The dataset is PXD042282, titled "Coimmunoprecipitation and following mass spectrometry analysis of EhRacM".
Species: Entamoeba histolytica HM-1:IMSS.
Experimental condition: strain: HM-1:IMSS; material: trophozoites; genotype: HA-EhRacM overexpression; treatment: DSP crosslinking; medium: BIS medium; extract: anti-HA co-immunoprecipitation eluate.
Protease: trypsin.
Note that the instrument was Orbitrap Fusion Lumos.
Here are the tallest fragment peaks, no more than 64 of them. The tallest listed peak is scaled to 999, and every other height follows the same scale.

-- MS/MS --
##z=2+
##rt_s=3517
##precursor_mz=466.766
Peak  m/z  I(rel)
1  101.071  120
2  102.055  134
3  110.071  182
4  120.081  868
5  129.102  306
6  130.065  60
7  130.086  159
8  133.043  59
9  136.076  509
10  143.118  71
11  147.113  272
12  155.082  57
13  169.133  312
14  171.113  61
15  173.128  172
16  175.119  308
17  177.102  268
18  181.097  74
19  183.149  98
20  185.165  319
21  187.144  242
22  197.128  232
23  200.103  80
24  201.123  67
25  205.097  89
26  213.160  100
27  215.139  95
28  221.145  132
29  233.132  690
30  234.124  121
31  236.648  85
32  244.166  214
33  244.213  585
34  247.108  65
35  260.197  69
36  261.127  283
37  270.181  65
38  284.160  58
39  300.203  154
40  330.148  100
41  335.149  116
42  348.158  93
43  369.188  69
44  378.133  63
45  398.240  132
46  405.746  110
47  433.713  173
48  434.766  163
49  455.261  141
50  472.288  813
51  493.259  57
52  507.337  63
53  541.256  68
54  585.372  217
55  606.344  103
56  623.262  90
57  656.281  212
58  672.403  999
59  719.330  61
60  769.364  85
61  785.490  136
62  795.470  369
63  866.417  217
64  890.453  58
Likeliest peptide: M[+15.9949]LSIPSIR (99%)
Mods: oxidation on M1
Intensity explained: 34%
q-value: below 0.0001
Measured neutral mass: 931.517 Da
Order not fixed by the main ion series: P5-I7
Fragment ions: y1+ 175.12; b2-CH4SO+ 197.13; a2+ 233.13; y4++ 236.65; b2+ 261.13; b3-CH4SO+ 284.16; b3-H2O+ 330.15; b3+ 348.16; precursor-CH4SO++ 434.77; y4-NH3+ 455.26; y4+ 472.29; y5+ 585.37; y6+ 672.40; y7+ 785.49